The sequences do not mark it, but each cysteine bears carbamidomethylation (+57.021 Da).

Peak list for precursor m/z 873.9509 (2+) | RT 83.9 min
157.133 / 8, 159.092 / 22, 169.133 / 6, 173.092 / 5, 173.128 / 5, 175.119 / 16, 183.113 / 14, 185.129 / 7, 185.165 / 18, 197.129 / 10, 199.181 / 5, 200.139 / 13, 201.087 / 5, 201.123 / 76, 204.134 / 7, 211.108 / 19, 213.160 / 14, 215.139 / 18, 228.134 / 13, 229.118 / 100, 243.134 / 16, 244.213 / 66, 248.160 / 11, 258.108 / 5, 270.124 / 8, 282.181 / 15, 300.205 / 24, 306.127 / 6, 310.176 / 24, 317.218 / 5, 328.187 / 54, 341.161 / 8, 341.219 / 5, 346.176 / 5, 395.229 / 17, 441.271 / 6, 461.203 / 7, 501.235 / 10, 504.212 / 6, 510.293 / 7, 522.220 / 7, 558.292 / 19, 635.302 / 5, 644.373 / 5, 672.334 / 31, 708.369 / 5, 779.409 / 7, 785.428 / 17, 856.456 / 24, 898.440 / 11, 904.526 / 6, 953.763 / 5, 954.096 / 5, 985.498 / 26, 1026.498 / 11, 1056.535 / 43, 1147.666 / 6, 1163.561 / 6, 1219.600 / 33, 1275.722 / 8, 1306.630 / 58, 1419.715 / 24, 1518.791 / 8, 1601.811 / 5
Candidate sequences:
- EVVLSYAEAINYFTK: 0.99
PTMs: none
Chemical formula: C82H123N17O25
Mass error: -0.2 ppm
Matched intensity: 62%
Bonds covered: 11 of 14
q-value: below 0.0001
From protein: Phosphoribulokinase /uridine kinase family protein (EHI_004610, C4LYS1)
Location: 161-175
Taxon: Entamoeba histolytica
Observed mass: 1745.887 Da
Assigned peaks: internal-AI-CO = 157.133; internal-AE-CO = 173.092; internal-AI = 185.129; internal-VL-CO = 185.165; internal-IN-CO = 200.139; internal-AE = 201.087; a2 = 201.123; b2-H2O = 211.108; internal-VL = 213.160; internal-IN = 228.134; b2 = 229.118; y2 = 248.160; b3-H2O = 310.176; b3 = 328.187; y3 = 395.229; b4 = 441.271; b5-H2O = 510.293; y4 = 558.292; y5 = 672.334; y7 = 856.456; y8 = 985.498; y9 = 1056.535; y10 = 1219.600; y11 = 1306.630; y12 = 1419.715; y13 = 1518.791

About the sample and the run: Sample species: Entamoeba histolytica HM-1:IMSS. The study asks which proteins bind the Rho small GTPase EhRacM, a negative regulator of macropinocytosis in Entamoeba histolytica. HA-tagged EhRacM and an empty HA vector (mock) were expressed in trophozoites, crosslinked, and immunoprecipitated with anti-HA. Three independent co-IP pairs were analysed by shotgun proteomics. Sample conditions: strain: HM-1:IMSS; material: trophozoites; genotype: empty vector (pEhEx-HA mock); treatment: DSP crosslinking; medium: BIS medium; extract: anti-HA co-immunoprecipitation eluate. The digesting enzyme was trypsin. Acquisition instrument: Orbitrap Fusion Lumos.